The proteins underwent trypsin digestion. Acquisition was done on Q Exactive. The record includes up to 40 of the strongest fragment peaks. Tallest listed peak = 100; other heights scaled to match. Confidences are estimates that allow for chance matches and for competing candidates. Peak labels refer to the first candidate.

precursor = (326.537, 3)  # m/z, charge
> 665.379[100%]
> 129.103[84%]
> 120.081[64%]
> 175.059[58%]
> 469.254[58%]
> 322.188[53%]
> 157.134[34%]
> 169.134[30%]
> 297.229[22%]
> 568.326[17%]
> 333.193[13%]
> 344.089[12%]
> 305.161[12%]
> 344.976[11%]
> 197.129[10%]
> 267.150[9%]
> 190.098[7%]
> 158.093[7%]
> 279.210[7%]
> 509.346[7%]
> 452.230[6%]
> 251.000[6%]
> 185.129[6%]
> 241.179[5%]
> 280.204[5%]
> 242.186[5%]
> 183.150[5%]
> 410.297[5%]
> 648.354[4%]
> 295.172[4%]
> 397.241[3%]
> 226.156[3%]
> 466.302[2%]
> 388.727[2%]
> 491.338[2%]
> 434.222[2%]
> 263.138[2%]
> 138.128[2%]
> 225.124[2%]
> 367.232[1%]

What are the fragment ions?
120.081 imm. F, 157.134 a2, 158.093 y1-NH3, 185.129 b2, 197.129 b4-NH3^2+, 226.156 internal-KP, 242.186 internal-LK, 305.161 y2-NH3, 322.188 y2, 333.193 y5^2+, 388.727 y6-NH3^2+, 397.241 y6^2+, 452.230 y3-NH3, 469.254 y3, 491.338 b5-H2O, 509.346 b5, 568.326 y4, 648.354 y5-NH3, 665.379 y5

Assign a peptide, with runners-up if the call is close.
ALKPVFFR
How sure: very strong
Competing matches: n/a

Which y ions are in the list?
y2, y3, y4, y5 and y6.